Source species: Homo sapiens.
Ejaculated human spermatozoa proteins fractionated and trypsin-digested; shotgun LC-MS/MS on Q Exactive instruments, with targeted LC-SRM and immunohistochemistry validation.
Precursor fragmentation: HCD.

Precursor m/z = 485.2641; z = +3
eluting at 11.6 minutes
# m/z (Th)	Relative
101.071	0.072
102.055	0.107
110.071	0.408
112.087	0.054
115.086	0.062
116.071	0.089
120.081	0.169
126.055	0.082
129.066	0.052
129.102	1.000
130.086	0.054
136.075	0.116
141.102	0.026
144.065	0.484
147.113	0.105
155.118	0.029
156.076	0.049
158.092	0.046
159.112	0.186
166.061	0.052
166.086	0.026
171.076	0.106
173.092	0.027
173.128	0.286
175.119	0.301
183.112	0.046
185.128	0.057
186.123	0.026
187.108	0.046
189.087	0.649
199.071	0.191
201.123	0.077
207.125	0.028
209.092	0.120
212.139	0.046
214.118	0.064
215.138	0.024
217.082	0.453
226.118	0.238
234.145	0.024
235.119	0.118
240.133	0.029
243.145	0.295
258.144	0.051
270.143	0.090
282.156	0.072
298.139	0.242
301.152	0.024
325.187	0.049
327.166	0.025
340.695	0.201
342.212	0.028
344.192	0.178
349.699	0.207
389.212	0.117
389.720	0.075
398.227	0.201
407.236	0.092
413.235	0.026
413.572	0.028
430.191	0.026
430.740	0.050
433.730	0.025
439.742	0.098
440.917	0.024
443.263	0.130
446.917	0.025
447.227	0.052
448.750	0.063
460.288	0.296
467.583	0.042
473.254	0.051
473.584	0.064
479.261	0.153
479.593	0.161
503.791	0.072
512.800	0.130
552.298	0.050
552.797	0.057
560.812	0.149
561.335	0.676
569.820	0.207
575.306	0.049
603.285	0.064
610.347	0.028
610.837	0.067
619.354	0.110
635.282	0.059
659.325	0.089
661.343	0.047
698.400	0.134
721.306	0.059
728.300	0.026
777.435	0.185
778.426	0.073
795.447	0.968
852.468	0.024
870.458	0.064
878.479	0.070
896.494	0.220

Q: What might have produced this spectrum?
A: DTVNKTPHTATLR (99%)

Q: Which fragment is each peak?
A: y1 (175.119) | y4 (460.288) | y5 (561.335) | y6 (698.400) | y6(2+) (349.699) | y7 (795.447) | y7(2+) (398.227) | y8 (896.494) | y8(2+) (448.750) | y9(2+) (512.800) | y10(2+) (569.820) | y11(2+) (619.354) | y11(3+) (413.235) | y12(3+) (446.917) | b2 (217.082) | b4 (430.191) | b8(2+) (447.227) | y1-NH3 (158.092) | y3-H2O(2+) (186.123) | y4-NH3 (443.263) | y6-H2O(2+) (340.695) | y7-H2O (777.435) | y7-NH3 (778.426) | y8-H2O (878.479) | y8-H2O(2+) (439.742) | y9-H2O(2+) (503.791) | y10-H2O(2+) (560.812) | y11-H2O(2+) (610.347) | y11-NH3(2+) (610.837) | b2-H2O (199.071) | b3-H2O (298.139) | a2 (189.087) | prec-H2O(3+) (479.261) | internal-TA (173.092) | internal-TV-CO (173.128) | internal-TV-H2O (183.112) | internal-TV (201.123) | internal-PH-CO (207.125) | internal-VN (214.118) | internal-TL (215.138) | internal-PH (235.119) | internal-NK (243.145) | internal-VNK (342.212) | internal-NKT (344.192) | imm H (110.071) | imm R-NH3 (112.087) | y11(3+)+i (413.572) | prec-H2O(3+)+i (479.593)